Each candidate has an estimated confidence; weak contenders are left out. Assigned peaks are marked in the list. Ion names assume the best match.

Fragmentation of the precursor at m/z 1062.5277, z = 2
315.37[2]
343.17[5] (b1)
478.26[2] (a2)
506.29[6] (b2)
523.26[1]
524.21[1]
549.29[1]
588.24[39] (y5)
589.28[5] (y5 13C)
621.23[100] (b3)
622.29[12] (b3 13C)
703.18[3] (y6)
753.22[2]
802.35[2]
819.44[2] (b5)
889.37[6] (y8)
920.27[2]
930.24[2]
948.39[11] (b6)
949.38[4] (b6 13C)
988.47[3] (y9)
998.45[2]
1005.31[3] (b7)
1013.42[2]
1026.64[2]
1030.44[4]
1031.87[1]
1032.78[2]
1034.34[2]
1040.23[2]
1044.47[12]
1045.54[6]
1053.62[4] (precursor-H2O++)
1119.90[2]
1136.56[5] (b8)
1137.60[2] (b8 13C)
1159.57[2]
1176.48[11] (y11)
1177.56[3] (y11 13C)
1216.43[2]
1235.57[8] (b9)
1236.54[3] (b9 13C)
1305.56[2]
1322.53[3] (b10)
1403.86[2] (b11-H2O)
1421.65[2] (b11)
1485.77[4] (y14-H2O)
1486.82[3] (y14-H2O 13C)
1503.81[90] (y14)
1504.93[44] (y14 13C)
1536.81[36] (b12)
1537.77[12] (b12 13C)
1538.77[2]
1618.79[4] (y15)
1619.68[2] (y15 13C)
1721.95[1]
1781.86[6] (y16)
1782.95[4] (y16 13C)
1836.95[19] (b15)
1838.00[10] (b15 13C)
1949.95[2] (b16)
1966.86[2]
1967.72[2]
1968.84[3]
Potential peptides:
1. [TMT6plex]-LYDPTEGMVSVDGQDIR (99%)
Modifications: a TMT 6/10/11-plex tag on the N-terminus; Chemical formula: C88[13C]4H147N22[15N]O32S; Intensity explained: 88%; Protein: ATP-dependent translocase ABCB1 (ABCB1, P08183); Residues: 443-459; Organism: Homo sapiens; Observed mass: 2123.041 Da; Order not fixed by the main ion series: P4-T5, G13-D15

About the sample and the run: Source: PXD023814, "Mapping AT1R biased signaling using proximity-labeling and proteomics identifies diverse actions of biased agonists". Sample organism: Homo sapiens. Sample conditions: material: cells (streptavidin-enriched proximity-labeled proteins); genotype: doxycycline-inducible AT1R-APEX overexpression; extract: biotin-streptavidin enrichment; method: TMT multiplexed labeling, Orbitrap. Protease for the digest: trypsin. For these spectra the fragmentation method was CID. The fragment scans are low resolution (about ±0.5 m/z).